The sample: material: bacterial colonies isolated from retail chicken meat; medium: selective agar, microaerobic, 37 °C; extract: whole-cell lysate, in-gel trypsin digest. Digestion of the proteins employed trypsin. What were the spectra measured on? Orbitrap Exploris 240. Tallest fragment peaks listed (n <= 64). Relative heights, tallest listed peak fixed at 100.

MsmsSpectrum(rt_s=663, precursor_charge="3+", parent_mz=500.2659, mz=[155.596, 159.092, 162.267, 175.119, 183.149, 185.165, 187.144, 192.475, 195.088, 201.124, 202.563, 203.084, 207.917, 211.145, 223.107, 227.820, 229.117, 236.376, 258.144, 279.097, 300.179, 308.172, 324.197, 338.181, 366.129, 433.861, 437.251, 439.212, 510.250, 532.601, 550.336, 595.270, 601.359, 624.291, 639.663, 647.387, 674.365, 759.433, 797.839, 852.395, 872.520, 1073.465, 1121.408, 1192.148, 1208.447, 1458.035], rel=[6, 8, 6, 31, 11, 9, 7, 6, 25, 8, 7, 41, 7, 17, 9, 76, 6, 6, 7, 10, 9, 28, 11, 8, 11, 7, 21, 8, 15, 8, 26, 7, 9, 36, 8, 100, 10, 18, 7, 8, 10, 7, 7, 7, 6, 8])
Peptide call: GHLMANIDPLVYR
Conf.: high, 99%
Modified residues: none | Theoretical neutral mass: 1497.7762 Da | Mass error: -0.2 ppm | Share of listed intensity explained: 57% | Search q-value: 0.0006 | Order taken from the database: G1-H2, I7-D8
Annotation:
647.387  y5+
203.084  internal MA
624.291  b6+
175.119  y1+
308.172  b3+
550.336  y4+
195.088  b2+
437.251  y3+
211.145  internal PL
510.250  b5+
324.197  y5++
183.149  internal PL-CO
852.395  b8+
338.181  y2+
201.124  internal ID-CO
439.212  b4+
229.117  internal ID